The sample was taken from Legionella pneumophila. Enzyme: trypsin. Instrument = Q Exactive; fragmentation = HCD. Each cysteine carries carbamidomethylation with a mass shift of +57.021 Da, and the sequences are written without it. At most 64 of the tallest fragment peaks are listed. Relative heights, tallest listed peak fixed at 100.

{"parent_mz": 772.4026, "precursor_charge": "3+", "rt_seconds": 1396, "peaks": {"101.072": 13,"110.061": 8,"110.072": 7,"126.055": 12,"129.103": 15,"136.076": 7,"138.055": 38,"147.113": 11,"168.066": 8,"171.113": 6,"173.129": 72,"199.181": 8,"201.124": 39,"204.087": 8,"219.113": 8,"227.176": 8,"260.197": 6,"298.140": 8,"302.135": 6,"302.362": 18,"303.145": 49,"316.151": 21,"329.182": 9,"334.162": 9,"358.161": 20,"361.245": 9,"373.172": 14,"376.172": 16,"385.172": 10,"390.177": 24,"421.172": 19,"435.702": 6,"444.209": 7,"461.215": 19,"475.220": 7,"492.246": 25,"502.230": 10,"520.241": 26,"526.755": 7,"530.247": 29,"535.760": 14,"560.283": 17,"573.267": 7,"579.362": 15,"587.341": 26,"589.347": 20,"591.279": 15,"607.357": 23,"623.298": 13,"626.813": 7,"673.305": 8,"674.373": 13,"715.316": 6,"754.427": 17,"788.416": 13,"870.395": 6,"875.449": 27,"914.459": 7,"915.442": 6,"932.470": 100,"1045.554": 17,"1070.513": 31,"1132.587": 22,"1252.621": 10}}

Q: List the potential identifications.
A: {"TVQNDKPATDISLGSNSPETLK": "90%"}

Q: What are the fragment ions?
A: 101.07 = imm Q, 129.10 = y1-H2O, 147.11 = y1, 171.11 = internal-LG, 173.13 = a2, 201.12 = b2, 260.20 = y2, 298.14 = internal-DIS-H2O, 316.15 = internal-DIS, 329.18 = b3, 361.25 = y3, 385.17 = internal-PATD, 526.76 = b10-H2O++, 535.76 = b10++, 587.34 = y5, 626.81 = b12-H2O++, 674.37 = y6, 788.42 = y7, 875.45 = y8, 914.46 = y9-H2O, 915.44 = y9-NH3, 932.47 = y9, 1045.55 = y10, 1070.51 = b10, 1132.59 = y11, 1252.62 = b12-H2O